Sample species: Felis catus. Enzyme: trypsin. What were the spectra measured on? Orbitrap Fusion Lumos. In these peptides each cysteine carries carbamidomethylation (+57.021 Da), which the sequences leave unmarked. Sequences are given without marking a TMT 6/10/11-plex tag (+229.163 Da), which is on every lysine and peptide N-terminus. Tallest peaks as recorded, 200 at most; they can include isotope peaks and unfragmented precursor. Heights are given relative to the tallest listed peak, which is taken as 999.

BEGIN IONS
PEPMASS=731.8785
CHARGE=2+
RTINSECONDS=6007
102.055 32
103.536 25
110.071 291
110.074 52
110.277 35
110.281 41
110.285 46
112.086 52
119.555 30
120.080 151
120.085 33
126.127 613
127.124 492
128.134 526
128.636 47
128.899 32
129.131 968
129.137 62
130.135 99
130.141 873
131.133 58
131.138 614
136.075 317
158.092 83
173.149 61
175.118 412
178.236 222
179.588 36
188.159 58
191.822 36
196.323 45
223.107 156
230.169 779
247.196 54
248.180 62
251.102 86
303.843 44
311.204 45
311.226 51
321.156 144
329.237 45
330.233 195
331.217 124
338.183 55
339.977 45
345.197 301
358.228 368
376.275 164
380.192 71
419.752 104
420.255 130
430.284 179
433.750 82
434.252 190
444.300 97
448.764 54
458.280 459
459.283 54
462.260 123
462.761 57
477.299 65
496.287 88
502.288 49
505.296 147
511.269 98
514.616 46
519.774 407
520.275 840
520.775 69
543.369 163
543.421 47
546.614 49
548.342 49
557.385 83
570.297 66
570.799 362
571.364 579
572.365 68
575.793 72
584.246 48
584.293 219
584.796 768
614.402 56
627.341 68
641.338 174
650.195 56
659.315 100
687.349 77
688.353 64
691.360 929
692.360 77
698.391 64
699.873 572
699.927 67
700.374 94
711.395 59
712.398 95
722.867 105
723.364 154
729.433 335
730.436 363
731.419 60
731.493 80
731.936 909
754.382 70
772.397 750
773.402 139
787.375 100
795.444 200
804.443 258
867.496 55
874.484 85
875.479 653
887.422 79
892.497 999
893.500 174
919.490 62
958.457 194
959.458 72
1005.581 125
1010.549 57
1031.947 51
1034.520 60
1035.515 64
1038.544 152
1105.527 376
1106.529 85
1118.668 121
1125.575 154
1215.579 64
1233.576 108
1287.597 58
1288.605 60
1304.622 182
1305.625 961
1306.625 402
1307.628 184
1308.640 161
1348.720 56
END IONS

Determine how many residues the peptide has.
Residue count: 10.

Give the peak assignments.
  112.086 imm. R-NH3
  120.080 imm. F
  126.127 reporter ion
  127.124 reporter ion
  128.134 reporter ion
  129.131 reporter ion
  129.137 reporter ion
  130.135 reporter ion
  130.141 reporter ion
  131.133 reporter ion
  131.138 reporter ion
  136.075 imm. Y
  158.092 y1-NH3
  175.118 y1
  230.169 intact tag
  321.156 y2-NH3
  330.233 a1
  338.183 y2
  358.228 b1
  477.299 a2
  505.296 b2
  548.342 a3
  659.315 y5
  691.360 b4
  692.360 b4 isotope
  722.867 precursor-H2O²⁺
  723.364 precursor-NH3²⁺
  754.382 y6-H2O
  772.397 y6
  773.402 y6 isotope
  804.443 b5
  875.479 b6
  887.422 y7
  958.457 y8
  959.458 y8 isotope
  1010.549 a7
  1038.544 b7
  1105.527 y9
  1106.529 y9 isotope
  1125.575 b8

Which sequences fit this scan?
QFADIAYSYR - secure
Further peaks fit a co-eluting peptide: DLLPPGGAPAGLR, 2+, precursor 731.93. Ions: b2 458.280, b3 571.364, y8 698.391, y9 795.444, y10 892.497, y11 1005.581, y12 1118.668